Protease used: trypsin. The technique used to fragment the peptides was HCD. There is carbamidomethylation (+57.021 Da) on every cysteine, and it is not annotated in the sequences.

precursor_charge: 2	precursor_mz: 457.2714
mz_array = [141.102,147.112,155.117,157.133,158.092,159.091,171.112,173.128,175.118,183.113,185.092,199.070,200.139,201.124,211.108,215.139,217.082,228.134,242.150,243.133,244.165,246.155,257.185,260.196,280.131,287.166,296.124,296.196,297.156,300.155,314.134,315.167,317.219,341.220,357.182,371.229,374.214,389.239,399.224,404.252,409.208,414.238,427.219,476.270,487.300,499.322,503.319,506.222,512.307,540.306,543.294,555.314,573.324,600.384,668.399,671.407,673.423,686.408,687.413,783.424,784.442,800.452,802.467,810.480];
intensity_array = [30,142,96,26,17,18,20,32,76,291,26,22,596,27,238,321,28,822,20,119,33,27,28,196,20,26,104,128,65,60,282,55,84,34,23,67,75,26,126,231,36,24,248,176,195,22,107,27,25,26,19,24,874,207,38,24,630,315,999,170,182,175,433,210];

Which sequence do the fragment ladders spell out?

A neutral mass of 912.528 Da follows from the precursor at m/z 457.2714 with charge 2+.

Starting from water plus a proton (19.018), the y series reads from the C-terminus:
y1 147.112: +128.094 = K
y2 260.196: +113.084 = L/I
y3 389.239: +129.043 = E
y4 476.270: +87.031 = S
y5 573.324: +97.054 = P
y6 686.408: +113.084 = L/I
y7 800.452: +114.044 = N
Taking the last y ion from MH+ leaves 113.08 = L/I

b ions: N-terminus first, starting mass one proton (1.007):
b2 228.134: +227.127 = a gap, perhaps A + R, or L/I + N, or Q + V
b3 341.220: +113.086 = L/I

Calculated mass 912.528 Da; matched peptide LNLPSEIK. The steps do not tell L from I, so the letters chosen there are not shown by the ladders.

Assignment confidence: probable, 95%
Matched peaks: 573.324 = y5 | 228.134 = b2 | 200.139 = a2 | 686.408 = y6 | 314.134 = int PSE | 427.219 = int LPSE | 211.108 = b2-NH3 | 260.196 = y2 | 476.270 = y4 | 800.452 = y7 | 783.424 = y7-NH3 | 147.112 = y1 | 296.124 = int PSE-H2O | 371.229 = y3-H2O | 668.399 = y6-H2O | 341.220 = b3 | 389.239 = y3 | 287.166 = y5^2 | 555.314 = y5-H2O
Another precursor seems to contribute: NLSLLQAR [z=2] - 175.118 = y1 | 246.155 = y2 | 315.167 = b3 | 374.214 = y3 | 487.300 = y4 | 600.384 = y5 | 687.413 = y6